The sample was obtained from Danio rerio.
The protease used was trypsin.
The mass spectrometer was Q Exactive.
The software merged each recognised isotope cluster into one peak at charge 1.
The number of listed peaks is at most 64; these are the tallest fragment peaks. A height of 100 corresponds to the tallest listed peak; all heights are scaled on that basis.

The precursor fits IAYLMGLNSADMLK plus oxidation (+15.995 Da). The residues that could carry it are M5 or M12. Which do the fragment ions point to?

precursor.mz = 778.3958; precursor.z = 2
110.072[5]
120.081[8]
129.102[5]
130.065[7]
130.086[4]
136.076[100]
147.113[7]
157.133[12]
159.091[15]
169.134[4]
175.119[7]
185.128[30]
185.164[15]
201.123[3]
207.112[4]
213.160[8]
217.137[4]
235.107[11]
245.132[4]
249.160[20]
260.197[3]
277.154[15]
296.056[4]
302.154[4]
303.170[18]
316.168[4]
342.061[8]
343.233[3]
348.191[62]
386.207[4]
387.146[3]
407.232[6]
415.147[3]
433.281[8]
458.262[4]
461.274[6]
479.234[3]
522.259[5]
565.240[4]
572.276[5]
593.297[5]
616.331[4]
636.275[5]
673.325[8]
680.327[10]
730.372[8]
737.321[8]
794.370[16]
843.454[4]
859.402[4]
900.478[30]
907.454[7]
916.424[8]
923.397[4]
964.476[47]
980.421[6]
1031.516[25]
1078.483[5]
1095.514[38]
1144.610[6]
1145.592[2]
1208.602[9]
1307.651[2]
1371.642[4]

The modification is assigned to M12: IAYLMGLNSADM[Oxidation]LK. Checked against y6 at 680.327, y7 at 794.370 and y9 at 964.476: M12 fits, no fit for M5.

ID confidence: 0.99
Peak identities: 136.076 immonium Y; 348.191 b3; 964.476 y9; 1095.514 y10; 185.128 b2; 900.478 y9-CH4SO; 1031.516 y10-CH4SO; 249.160 int(YL-CO); 794.370 y7; 277.154 int(YL); 157.133 a2; 235.107 int(AY); 680.327 y6; 1208.602 y11; 433.281 a4; 730.372 y7-CH4SO; 907.454 y8; 147.113 y1; 461.274 b4; 407.232 y3; 1078.483 y10-NH3; 522.259 y4; 129.102 y1-H2O; 593.297 y5; 843.454 y8-CH4SO; 217.137 int(LM-CO); 458.262 y4-CH4SO; 130.086 y1-NH3; 245.132 int(LM); 616.331 y6-CH4SO; 302.154 int(LMG); 207.112 int(AY-CO); 343.233 y3-CH4SO; 479.234 int(AYLM); 260.197 y2